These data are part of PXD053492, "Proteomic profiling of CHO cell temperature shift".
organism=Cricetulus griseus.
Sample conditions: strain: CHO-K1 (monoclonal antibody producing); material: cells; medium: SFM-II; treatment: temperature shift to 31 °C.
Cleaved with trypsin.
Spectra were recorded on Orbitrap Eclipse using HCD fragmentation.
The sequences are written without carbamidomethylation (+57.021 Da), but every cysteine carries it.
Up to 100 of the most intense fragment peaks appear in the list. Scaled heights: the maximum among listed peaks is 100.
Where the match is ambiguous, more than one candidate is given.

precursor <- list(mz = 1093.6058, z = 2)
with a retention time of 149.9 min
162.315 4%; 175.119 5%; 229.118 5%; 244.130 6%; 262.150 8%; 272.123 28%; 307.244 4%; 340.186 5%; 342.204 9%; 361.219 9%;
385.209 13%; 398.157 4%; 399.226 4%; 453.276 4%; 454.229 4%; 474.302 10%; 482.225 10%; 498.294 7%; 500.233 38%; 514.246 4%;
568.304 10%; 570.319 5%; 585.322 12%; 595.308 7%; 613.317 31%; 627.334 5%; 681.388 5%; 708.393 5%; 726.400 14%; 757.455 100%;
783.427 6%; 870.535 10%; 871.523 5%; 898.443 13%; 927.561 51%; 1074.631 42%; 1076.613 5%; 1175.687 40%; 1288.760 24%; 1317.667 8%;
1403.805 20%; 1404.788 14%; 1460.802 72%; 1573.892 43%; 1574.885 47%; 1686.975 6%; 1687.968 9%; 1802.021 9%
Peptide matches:
1. DGVLDILGDLTFGIPSVIVSR (99%)
PTMs: none | Monoisotopic mass: 2185.1994 Da | Precursor error: -1.1 ppm | Bond coverage: 16 of 20 | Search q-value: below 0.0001 | Neutral mass: 2185.197 Da
Fragment assignments: {"y1": 175.119, "int. LD": 229.118, "a3": 244.130, "y2": 262.150, "b3": 272.123, "int. LDI": 342.204, "y3": 361.219, "b4": 385.209, "int. DILG": 399.226, "y4": 474.302, "b5-H2O": 482.225, "b5": 500.233, "a6": 585.322, "b6-H2O": 595.308, "b6": 613.317, "b7-H2O": 708.393, "b7": 726.400, "y7": 757.455, "b8": 783.427, "y8": 870.535, "b9": 898.443, "y9": 927.561, "y10": 1074.631, "y11": 1175.687, "y12": 1288.760, "y13": 1403.805, "y14": 1460.802, "y15": 1573.892, "y15 isotope": 1574.885, "y16": 1686.975, "y16 isotope": 1687.968, "y17": 1802.021}